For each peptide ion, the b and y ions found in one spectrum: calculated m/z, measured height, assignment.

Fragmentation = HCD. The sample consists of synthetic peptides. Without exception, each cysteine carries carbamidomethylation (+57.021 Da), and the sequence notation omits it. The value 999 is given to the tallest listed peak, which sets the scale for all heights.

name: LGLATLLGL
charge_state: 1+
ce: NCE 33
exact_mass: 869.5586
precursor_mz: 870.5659
m_z: [132.102, 171.113, 189.123, 284.197, 302.207, 355.234, 415.292, 456.282, 516.339, 569.366, 682.450, 739.471, 757.482]
relInt: [27, 256, 88, 818, 239, 359, 42, 999, 38, 662, 95, 56, 50]
label: ["y1", "b2", "y2", "b3", "y3", "b4", "y4", "b5", "y5", "b6", "b7", "b8", "y8"]

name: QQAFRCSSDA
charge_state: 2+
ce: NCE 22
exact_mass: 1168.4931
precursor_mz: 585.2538
m_z: [205.082, 257.124, 292.114, 328.162, 379.146, 421.677, 439.701, 457.195, 475.230, 483.217, 521.225, 539.177, 540.730, 631.331, 695.278, 791.362, 842.346, 878.394, 913.383, 965.426, 1041.442]
relInt: [832, 410, 329, 114, 120, 42, 43, 214, 45, 156, 34, 200, 417, 70, 680, 33, 511, 73, 999, 67, 38]
label: ["y2", "b2", "y3", "b3", "y4", "y7++", "b7++", "y8++", "b4", "b8++", "y9++", "y5", "b9++", "b5", "y6", "b6", "y7", "b7", "y8", "b8", "y9"]

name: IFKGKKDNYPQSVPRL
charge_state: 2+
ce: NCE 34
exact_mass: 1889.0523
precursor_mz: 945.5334
m_z: [385.256, 446.276, 751.410, 796.468, 815.457, 888.991, 959.531, 1073.574, 1188.601, 1316.696, 1444.791, 1501.812]
relInt: [562, 205, 277, 999, 891, 402, 199, 486, 776, 974, 177, 422]
label: ["y3", "b4", "y13++", "y7", "y14++", "y15++", "y8", "y9", "y10", "y11", "y12", "y13"]

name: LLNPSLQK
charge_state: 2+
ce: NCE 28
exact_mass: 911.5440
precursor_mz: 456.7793
m_z: [147.113, 227.175, 275.171, 286.674, 341.218, 343.695, 388.255, 400.237, 475.287, 572.340, 686.383, 799.467]
relInt: [28, 400, 61, 53, 106, 69, 50, 15, 58, 665, 999, 172]
label: ["y1", "b2", "y2", "y5++", "b3", "y6++", "y3", "y7++", "y4", "y5", "y6", "y7"]

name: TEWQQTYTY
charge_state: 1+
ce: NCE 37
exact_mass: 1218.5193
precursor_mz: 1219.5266
m_z: [182.081, 231.098, 283.129, 417.177, 446.192, 545.235, 673.294]
relInt: [132, 999, 233, 451, 22, 217, 49]
label: ["y1", "b2", "y2", "b3", "y3", "b4", "b5"]